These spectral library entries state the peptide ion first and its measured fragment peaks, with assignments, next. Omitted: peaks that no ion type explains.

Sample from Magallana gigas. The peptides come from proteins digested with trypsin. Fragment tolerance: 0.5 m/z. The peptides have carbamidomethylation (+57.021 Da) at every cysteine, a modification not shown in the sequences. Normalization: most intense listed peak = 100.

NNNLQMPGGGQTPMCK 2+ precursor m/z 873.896
{1032.5, 100%} y10;
{1033.5, 41%} y10 13C;
{1163.5, 27%} y11;
{698.4, 26%} b6-NH3;
{715.4, 19%} b6;
{535.3, 17%} y4;
{1164.5, 14%} y11 13C;
{1291.6, 11%} y12;
{1212.5, 10%} b12;
{865.0, 9%} precursor-H2O^2+;
{584.4, 7%} b5;
{567.4, 7%} b5-NH3;
{456.3, 7%} b4;
{716.4, 6%} b6 13C;
{1195.5, 6%} b12-NH3;
{699.4, 5%} b6-NH3 13C;
{636.4, 5%} y5;
{760.0, 5%} y14^2+;
{1213.6, 5%} b12 13C;
{821.5, 4%} y7;
{1274.6, 4%} y12-NH3;
{536.3, 4%} y4 13C;
{697.4, 4%} b6-H2O;
{343.2, 4%} b3;
{1014.5, 4%} y10-H2O
Confidence: highly likely, 90%

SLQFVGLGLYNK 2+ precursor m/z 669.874
{764.3, 100%} y7;
{569.9, 48%} y10^2+;
{594.3, 42%} y5;
{575.3, 38%} b5;
{661.0, 29%} precursor-H2O^2+;
{1010.5, 28%} y9;
{745.4, 25%} b7;
{863.5, 23%} y8;
{915.5, 20%} b9;
{765.4, 18%} y7 13C;
{424.3, 16%} y3;
{537.3, 16%} y4;
{476.3, 13%} b4;
{707.4, 13%} y6;
{802.4, 12%} b8;
{557.3, 11%} b5-H2O;
{632.3, 11%} b6;
{1078.5, 10%} b10;
{747.4, 10%} y7-NH3;
{746.4, 9%} b7 13C;
{1011.5, 9%} y9 13C;
{916.6, 8%} b9 13C;
{329.2, 8%} b3;
{727.5, 7%} b7-H2O;
{458.2, 6%} b4-H2O;
{1138.5, 6%} y10;
{864.5, 6%} y8 13C;
{261.2, 5%} y2;
{614.4, 5%} b6-H2O;
{547.3, 5%} a5
Confidence: almost certain, 99%

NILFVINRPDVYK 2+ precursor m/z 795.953
{682.6, 100%} y11^2+;
{1004.5, 75%} y8;
{787.2, 61%} precursor-H2O^2+;
{891.4, 54%} y7;
{1182.6, 52%} b10;
{1103.6, 49%} y9;
{1250.6, 44%} y10;
{1005.5, 39%} y8 13C;
{1183.5, 37%} b10 13C;
{970.6, 35%} b8;
{621.3, 34%} y5;
{1281.6, 33%} b11;
{341.2, 32%} b3;
{1104.5, 31%} y9 13C;
{1251.6, 29%} y10 13C;
{409.3, 26%} y3;
{971.5, 24%} b8 13C;
{1363.7, 22%} y11;
{1282.6, 21%} b11 13C;
{892.5, 20%} y7 13C;
{1445.7, 20%} b12 13C;
{1444.7, 20%} b12;
{488.3, 20%} b4;
{587.3, 19%} b5;
{777.5, 19%} y6;
{310.2, 14%} y2;
{1364.6, 12%} y11 13C;
{622.3, 11%} y5 13C;
{570.3, 9%} b5-NH3
Confidence: almost certain, 99%

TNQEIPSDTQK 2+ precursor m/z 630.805
{675.3, 100%} y6;
{586.3, 49%} b5;
{622.0, 43%} precursor-H2O^2+;
{676.3, 26%} y6 13C;
{587.3, 14%} b5 13C;
{788.4, 13%} y7;
{569.3, 11%} b5-NH3;
{473.2, 10%} b4;
{568.3, 10%} b5-H2O;
{523.4, 10%} y9^2+;
{456.3, 9%} b4-NH3;
{917.4, 8%} y8;
{514.4, 8%} y9-H2O^2+;
{258.2, 5%} y2-NH3;
{1045.5, 4%} y9;
{570.3, 4%} b5-NH3 13C;
{455.2, 4%} b4-H2O;
{344.3, 3%} b3;
{918.5, 3%} y8 13C;
{789.4, 3%} y7 13C
Confidence: almost certain, 99%

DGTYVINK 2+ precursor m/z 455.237
{446.3, 100%} precursor-H2O^2+;
{437.4, 9%} b4;
{636.3, 6%} y5;
{374.2, 3%} y3;
{473.2, 2%} y4;
{274.1, 2%} b3;
{632.3, 2%} b6-NH3
Confidence: almost certain, 99%